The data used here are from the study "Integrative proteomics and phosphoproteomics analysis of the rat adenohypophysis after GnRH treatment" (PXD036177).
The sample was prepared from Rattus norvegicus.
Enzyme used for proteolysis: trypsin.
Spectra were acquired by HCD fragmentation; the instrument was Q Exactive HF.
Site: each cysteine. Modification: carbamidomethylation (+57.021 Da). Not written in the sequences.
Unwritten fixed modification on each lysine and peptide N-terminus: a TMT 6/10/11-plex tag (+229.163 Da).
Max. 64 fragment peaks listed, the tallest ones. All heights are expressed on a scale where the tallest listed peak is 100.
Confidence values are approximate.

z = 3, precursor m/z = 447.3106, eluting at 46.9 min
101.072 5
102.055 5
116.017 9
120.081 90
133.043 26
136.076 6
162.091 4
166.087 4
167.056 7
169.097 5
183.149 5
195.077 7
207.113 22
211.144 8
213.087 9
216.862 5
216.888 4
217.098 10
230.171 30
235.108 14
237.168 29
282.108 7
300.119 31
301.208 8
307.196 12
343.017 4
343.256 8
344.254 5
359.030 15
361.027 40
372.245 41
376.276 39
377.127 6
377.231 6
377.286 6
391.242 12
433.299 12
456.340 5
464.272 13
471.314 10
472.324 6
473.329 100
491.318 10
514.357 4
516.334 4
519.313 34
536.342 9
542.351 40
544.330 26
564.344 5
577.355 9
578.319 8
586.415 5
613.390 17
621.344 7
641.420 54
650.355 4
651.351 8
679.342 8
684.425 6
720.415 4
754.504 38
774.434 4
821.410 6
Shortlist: {"QLAILVPK": "toss-up", "QLAIVLPK": "long shot"}
Two adjacent residues could be the other way round.
Measured neutral mass: 1338.910 Da
Annotation (best match):
m/z 101.072: imm. Q
m/z 230.171: intact tag
m/z 237.168: y2^2
m/z 376.276: y1
m/z 471.314: b2
m/z 473.329: y2
m/z 514.357: a3
m/z 542.351: b3